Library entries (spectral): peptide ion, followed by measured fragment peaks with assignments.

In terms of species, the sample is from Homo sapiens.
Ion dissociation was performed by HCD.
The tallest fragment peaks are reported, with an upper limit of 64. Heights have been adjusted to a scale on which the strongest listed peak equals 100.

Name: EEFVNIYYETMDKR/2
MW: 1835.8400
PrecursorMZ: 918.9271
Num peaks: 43
120.081 34 immonium F
130.857 2
136.076 3 immonium Y
138.846 3
175.120 16 y1
200.139 4 internal NI-CO
213.087 4
214.118 5 internal VN
217.320 3
219.149 5 internal FV-CO
227.757 3
228.135 4 internal NI
231.098 6 a2
238.557 4
241.083 7 b2-H2O
247.146 3 internal FV
259.092 50 b2
289.277 3
303.213 64 y2
360.157 7
361.188 16 internal FVN
388.150 35 b3-H2O
396.382 4
406.160 40 b3
459.227 18
487.220 8 b4-H2O
601.263 7 b5-H2O
619.272 7 b5
650.326 8 y5
667.313 5
714.345 7 b6-H2O
732.369 5
779.374 23 y6
789.889 6 y12++
803.236 4
910.417 7 parent-NH3++
942.434 56 y7
1088.474 8 y8-NH3
1105.498 100 y8
1218.595 23 y9
1315.604 5 y10-NH3
1332.623 47 y10
1737.465 5
Confidence: 99%